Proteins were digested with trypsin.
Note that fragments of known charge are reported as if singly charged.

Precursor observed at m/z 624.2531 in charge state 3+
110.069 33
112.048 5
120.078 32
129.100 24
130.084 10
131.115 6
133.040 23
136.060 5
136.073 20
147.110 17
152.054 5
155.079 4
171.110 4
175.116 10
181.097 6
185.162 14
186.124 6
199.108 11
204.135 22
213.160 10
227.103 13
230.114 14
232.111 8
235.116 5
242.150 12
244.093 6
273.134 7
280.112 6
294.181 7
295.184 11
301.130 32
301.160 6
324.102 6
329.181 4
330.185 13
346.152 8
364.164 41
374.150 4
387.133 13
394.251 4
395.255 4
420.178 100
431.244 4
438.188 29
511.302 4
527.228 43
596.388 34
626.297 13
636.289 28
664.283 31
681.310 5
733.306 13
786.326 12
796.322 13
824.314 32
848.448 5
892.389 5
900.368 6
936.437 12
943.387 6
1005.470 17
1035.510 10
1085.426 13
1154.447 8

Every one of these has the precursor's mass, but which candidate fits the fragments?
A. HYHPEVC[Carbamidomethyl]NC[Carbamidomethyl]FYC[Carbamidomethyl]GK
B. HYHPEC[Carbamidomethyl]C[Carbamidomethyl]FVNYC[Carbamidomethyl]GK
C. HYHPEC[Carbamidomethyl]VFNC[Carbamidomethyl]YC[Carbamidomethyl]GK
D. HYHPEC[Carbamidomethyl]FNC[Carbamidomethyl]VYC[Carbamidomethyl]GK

The answer is D, HYHPEC[Carbamidomethyl]FNC[Carbamidomethyl]VYC[Carbamidomethyl]GK. Matched b and y ions per candidate: 7 for A, 8 for B, 8 for C and 12 for D.

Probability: 0.99
Labelled peaks:
- imm(H), 110.069
- imm(F), 120.078
- imm(Y), 136.073
- y1, 147.110
- y2-H2O, 186.124
- internal PE-CO, 199.108
- y2, 204.135
- internal PE, 227.103
- a2, 273.134
- b2, 301.130
- internal YC[Carbamidomethyl], 324.102
- y3-H2O, 346.152
- y3, 364.164
- internal NC[Carbamidomethyl]V, 374.150
- internal PEC[Carbamidomethyl], 387.133
- b3-H2O, 420.178
- b3, 438.188
- y4, 527.228
- y5, 626.297
- a5, 636.289
- b5, 664.283
- y6, 786.326
- a6, 796.322
- b6, 824.314
- y7, 900.368
- b8, 1085.426